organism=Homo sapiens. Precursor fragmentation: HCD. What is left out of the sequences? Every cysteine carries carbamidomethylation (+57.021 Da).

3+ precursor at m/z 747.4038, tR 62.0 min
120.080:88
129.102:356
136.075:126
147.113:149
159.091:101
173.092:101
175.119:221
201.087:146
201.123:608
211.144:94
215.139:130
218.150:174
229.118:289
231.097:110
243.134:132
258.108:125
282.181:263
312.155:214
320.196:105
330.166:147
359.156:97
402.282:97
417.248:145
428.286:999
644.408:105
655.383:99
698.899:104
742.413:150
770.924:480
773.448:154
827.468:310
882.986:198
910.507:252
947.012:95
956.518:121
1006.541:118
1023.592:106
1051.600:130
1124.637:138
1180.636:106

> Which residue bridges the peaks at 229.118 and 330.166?
Observed 101.048, residue mass 101.048, matched to threonine (T).

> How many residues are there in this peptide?
The peptide is 20 residues long.

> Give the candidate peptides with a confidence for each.
DLTEQLGSSGKTIHELEKVR
Est. probability: 99%
Alternative assignments: none

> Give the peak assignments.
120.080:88 unknown
129.102:356 unknown
136.075:126 unknown
147.113:149 unknown
159.091:101 unknown
173.092:101 unknown
175.119:221 y_1
201.087:146 unknown
201.123:608 a_2
211.144:94 unknown
215.139:130 int. LT
218.150:174 unknown
229.118:289 b_2
231.097:110 int. TE
243.134:132 int. EL
258.108:125 int. EQ
282.181:263 unknown
312.155:214 b_3-18
320.196:105 unknown
330.166:147 b_3
359.156:97 int. TEQ
402.282:97 y_3
417.248:145 unknown
428.286:999 unknown
644.408:105 y_5
655.383:99 y_11^2
698.899:104 y_12^2
742.413:150 y_13^2
770.924:480 y_14^2
773.448:154 y_6
827.468:310 y_15^2
882.986:198 y_16-17^2
910.507:252 y_7
947.012:95 y_17-18^2
956.518:121 unknown
1006.541:118 y_18^2
1023.592:106 y_8
1051.600:130 unknown
1124.637:138 y_9
1180.636:106 unknown

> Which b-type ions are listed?
b2 and b3.